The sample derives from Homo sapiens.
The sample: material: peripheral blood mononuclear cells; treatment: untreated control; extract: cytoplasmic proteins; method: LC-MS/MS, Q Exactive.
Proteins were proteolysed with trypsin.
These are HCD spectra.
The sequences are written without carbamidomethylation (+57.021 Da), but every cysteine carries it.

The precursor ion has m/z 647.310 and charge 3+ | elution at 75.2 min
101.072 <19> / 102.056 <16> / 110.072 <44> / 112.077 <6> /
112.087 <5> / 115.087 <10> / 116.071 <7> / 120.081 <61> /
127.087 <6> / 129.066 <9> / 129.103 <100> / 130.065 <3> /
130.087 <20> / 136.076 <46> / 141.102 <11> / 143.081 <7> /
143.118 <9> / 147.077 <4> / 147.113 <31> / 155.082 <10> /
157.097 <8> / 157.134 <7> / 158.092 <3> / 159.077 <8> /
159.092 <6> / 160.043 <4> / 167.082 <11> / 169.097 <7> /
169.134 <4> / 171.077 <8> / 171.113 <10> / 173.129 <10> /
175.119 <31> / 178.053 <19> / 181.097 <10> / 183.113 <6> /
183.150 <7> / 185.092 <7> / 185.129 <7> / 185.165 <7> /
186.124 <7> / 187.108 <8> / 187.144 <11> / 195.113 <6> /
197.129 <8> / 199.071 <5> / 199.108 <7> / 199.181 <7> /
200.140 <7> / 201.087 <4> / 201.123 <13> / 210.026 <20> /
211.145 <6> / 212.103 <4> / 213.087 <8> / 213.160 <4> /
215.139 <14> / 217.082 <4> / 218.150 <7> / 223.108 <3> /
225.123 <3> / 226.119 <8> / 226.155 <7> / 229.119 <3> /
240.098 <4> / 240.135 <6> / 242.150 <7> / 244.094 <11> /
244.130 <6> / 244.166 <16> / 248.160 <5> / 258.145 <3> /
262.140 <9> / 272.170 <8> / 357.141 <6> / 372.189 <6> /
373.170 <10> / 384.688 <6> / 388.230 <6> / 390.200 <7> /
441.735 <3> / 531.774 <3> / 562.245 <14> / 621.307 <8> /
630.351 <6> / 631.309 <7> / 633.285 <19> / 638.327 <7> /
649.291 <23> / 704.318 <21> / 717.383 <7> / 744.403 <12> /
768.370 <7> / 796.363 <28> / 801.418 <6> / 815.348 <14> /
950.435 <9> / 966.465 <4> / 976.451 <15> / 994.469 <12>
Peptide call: FSREEFPTLQAAGDQDK selected as M+1 [0.85]
Mods: none
Chemical formula: C84H127N23O30
Theoretical neutral mass: 1937.9119 Da
Stretches of unproven order: F1-E5, P7-T8, L9-Q10, G13-D14
Peak identities:
  147.113 y1
  262.140 y2
  390.200 y3
  562.245 y5
  633.285 y6
  704.318 y7
  649.291 b5
  796.363 b6
  994.469 b8
  129.103 y1-H2O
  130.087 y1-NH3
  244.130 y2-H2O
  372.189 y3-H2O
  373.170 y3-NH3
  815.348 y8-NH3
  976.451 b8-H2O
  768.370 a6
  966.465 a8
  244.094 int. AGD
  101.072 imm. Q
  102.056 imm. E
  112.087 imm. R-NH3
  120.081 imm. F